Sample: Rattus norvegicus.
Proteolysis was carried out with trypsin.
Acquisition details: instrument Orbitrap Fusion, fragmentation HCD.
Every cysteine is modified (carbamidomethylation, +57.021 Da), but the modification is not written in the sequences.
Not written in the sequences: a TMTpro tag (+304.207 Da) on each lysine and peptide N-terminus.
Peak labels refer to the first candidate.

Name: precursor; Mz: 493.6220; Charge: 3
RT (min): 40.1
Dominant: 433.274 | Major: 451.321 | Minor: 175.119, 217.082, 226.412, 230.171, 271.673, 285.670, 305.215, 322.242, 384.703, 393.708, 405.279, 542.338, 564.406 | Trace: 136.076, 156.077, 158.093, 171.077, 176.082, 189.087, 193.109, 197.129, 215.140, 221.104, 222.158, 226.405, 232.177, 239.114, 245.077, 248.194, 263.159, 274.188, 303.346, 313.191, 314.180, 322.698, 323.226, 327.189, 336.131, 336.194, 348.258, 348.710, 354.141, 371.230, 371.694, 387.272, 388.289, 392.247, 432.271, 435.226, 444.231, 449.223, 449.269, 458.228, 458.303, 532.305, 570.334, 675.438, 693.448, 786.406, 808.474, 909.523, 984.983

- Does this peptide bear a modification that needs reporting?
  No.

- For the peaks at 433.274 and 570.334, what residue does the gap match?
  Delta = 137.060; match: histidine (H) (residue mass 137.059).

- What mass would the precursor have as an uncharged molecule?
  By the relation M = (m/z − 1.00728) × 3, M is 1477.844 Da.

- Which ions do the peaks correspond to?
  189.09  int TD-CO
217.08  int TD
221.10  int HT-H2O
239.11  int HT
245.08  int DE
285.67  b2++
305.22  intact tag
327.19  b3-H2O++
336.13  int HTD-H2O
336.19  b3++
354.14  int HTD
384.70  b4-H2O++
393.71  b4++
405.28  a1
433.27  b1
449.22  b5-H2O++
451.32  y1
458.23  b5++
542.34  a2
564.41  y2
570.33  b2
675.44  y3-H2O
693.45  y3
786.41  b4
808.47  y4
909.52  y5

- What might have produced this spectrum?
  QHTDEIK, probability 99%